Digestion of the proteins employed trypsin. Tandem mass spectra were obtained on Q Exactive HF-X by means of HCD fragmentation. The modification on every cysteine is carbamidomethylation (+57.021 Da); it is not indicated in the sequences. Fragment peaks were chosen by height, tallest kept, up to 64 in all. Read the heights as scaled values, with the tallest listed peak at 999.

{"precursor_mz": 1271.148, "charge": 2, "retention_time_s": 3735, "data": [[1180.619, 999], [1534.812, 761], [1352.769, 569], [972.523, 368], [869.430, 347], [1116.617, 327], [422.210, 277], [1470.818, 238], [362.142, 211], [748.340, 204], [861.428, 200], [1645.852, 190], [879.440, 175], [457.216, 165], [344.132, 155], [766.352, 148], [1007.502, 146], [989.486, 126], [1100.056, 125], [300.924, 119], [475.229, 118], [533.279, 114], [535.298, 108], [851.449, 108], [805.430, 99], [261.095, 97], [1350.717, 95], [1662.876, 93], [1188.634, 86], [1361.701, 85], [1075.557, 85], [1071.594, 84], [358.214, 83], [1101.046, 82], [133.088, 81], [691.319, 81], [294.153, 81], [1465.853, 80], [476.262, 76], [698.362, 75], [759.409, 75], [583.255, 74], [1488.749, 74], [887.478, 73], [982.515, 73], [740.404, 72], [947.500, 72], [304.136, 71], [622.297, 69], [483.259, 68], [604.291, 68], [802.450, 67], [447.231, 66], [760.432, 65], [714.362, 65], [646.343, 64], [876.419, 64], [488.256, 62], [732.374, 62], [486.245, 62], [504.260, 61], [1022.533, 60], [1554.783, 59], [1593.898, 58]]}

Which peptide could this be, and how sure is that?
METIFSGIQPSGIPTIGNYIGAM(ox)K
Est. probability: 90%

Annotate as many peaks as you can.
b2 = 261.095, y2 = 294.153, b3-H2O = 344.132, y4-CH4SO = 358.214, b3 = 362.142, y4 = 422.210, a4 = 447.231, b4-H2O = 457.216, b4 = 475.229, PTIGN internal = 483.259, y5 = 535.298, b5-H2O = 604.291, b5 = 622.297, b6-H2O = 691.319, y6 = 698.362, b7-H2O = 748.340, b7 = 766.352, y8-CH4SO = 805.430, a8 = 851.449, b8-H2O = 861.428, y8 = 869.430, b8 = 879.440, y9 = 982.515, b9-H2O = 989.486, b9 = 1007.502, y11-CH4SO = 1116.617, y11 = 1180.619, y13 = 1350.717, b13 = 1361.701, y15-CH4SO = 1470.818, y15 = 1534.812, y16-NH3 = 1645.852, y16 = 1662.876
Probable second peptide in the scan: YLTNDVQLQIPALVPDSVSAQLR, 2+, precursor 1270.71. Ions: b8 = 947.500, y9 = 972.523, y10 = 1071.594, b9 = 1075.557, b10 = 1188.634, y13 = 1352.769, y14 = 1465.853